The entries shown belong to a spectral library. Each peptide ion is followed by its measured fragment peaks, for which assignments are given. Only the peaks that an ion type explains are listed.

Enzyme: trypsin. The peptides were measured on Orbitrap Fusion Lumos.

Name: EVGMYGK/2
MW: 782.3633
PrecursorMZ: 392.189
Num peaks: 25
101.107 16 immonium K
102.055 105 a1
104.053 47 immonium M
129.102 330 y1-H2O
130.086 146 y1-NH3
136.075 430 immonium Y
147.113 298 y1
161.074 140 internal GM-CO
186.123 180 y2-H2O
187.108 57 y2-NH3
189.069 60 internal GM
193.097 19 internal YG-CO
201.123 578 a2
204.134 931 y2
211.107 171 b2-H2O
221.091 37 internal YG
229.118 21 b2
249.622 31 y4++
268.129 43 b3-H2O
352.130 32 internal GMY
367.197 999 y3
409.154 25 internal GMYG
498.237 110 y4
555.258 665 y5
654.323 25 y6
Match confidence: 99%

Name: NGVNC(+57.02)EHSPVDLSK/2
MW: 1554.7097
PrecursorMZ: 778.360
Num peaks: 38
110.071 101 immonium H
129.102 432 y1-H2O
130.086 207 y1-NH3
144.076 137 a2
147.112 483 y1
172.071 999 b2
201.123 73 internal LS
216.134 225 y2-H2O
225.097 116 internal HS
234.144 989 y2
254.113 162 b3-NH3
267.106 78 internal EH
271.140 498 b3
275.081 116 internal NC(+57.02)
312.154 176 internal PVD
347.228 493 y3
385.180 101 b4
399.188 158 internal SPVD
425.238 64 internal PVDL
441.738 64 y8++
462.257 331 y4
512.272 125 internal PVDLS
586.280 88 y10++
658.376 797 y6
692.820 73 y12++
745.407 595 y7
783.323 124 a7
794.287 113 b7-NH3
811.314 204 b7
864.462 130 y8-H2O
881.321 189 b8-NH3
898.346 470 b8
1011.506 170 y9
1094.472 167 b10
1171.532 172 y10
1192.476 133 b11-NH3
1285.584 659 y11
1441.682 201 y13
Match confidence: 99%

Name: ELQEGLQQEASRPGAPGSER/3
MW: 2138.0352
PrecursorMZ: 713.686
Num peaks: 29
101.071 86 immonium Q
129.065 25 internal GA
175.118 84 y1
215.139 183 a2
225.124 43 b2-H2O
240.098 50 internal QE-H2O
242.150 40 internal LQ
243.133 31 b2
258.109 55 internal QE
315.131 52 internal QEG
353.181 154 b3-H2O
371.193 38 b3
539.247 27 b5-H2O
545.268 46 y5
726.353 59 y14-H2O++
770.379 133 y8
940.449 165 y18-NH3++
1013.507 46 y10
1067.506 29 y11-NH3
1084.552 162 y11
1323.623 92 y13-H2O
1341.646 338 y13
1452.686 176 y14-NH3
1469.705 454 y14
1582.794 187 y15
1639.810 999 y16
1750.832 164 y17-H2O
1768.850 920 y17
1896.907 315 y18
Match confidence: 99%

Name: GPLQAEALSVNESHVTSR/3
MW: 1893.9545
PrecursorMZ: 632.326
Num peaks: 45
101.071 30 immonium Q
127.086 368 a2
155.081 512 b2
173.092 43 internal AE-CO
175.119 45 y1
183.076 31 internal AE-H2O
186.123 99 internal VN-CO
200.103 45 internal QA
201.087 166 internal AE
214.118 58 internal VN
240.170 81 a3
242.149 54 internal LQ
250.154 68 b3-H2O
262.151 44 y2
268.165 187 b3
272.124 191 internal AEA
329.145 47 internal QAE
339.201 94 internal PLQ
363.198 182 y3
368.226 30 a4
379.195 47 b4-NH3
396.223 89 b4
400.179 36 internal QAEA
462.266 151 y4
599.324 205 y5
667.338 39 b7
686.356 347 y6
705.853 37 y13-H2O++
805.400 74 y15-H2O++
815.398 185 y7
911.436 29 y8-H2O
912.418 58 y8-NH3
929.441 774 y8
1028.510 396 y9
1115.540 999 y10
1210.607 54 y11-H2O
1228.625 343 y11
1282.641 39 y12-NH3
1299.660 295 y12
1428.707 167 y13
1499.744 218 y14
1609.787 69 y15-H2O
1610.779 153 y15-NH3
1627.801 61 y15
1740.878 28 y16
Match confidence: 99%

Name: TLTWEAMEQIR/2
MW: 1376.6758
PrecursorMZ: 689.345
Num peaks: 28
101.071 39 immonium Q
159.091 148 immonium W
175.119 125 y1
187.144 750 a2
215.139 342 b2
258.108 22 internal EQ
260.139 230 internal TW-CO
270.124 45 internal TW-H2O
288.134 193 internal TW
288.201 46 y2
298.176 67 b3-H2O
316.129 37 internal WE
316.186 104 b3
371.193 21 internal EQI
387.167 24 internal WEA
399.232 22 y3-NH3
416.260 106 y3
417.176 48 internal TWE
484.253 42 b4-H2O
545.304 147 y4
676.344 278 y5
747.381 789 y6
858.412 115 y7-H2O
876.422 999 y7
1045.479 48 y8-NH3
1062.501 639 y8
1145.543 31 y9-H2O
1163.548 650 y9
Match confidence: 99%

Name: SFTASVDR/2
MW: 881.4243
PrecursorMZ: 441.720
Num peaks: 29
112.087 11 immonium R-NH3
120.081 228 immonium F
145.097 67 internal TA-CO
155.081 23 internal TA-H2O
158.092 24 y1-NH3
159.113 12 internal SV-CO
173.092 42 internal TA
175.119 235 y1
187.108 12 internal SV
207.112 999 a2
221.128 13 internal FT-CO
230.113 22 y4-NH3++
235.107 132 b2
249.123 17 internal FT
273.119 78 y2-NH3
290.146 49 y2
302.135 12 internal SVD
318.144 61 b3-H2O
336.155 26 b3
372.188 20 y3-NH3
373.171 13 internal ASVD
389.210 62 y3
459.218 26 y4-NH3
476.245 337 y4
529.271 14 y5-H2O
547.282 351 y5
630.320 34 y6-H2O
648.330 796 y6
777.394 18 y7-H2O
Match confidence: 99%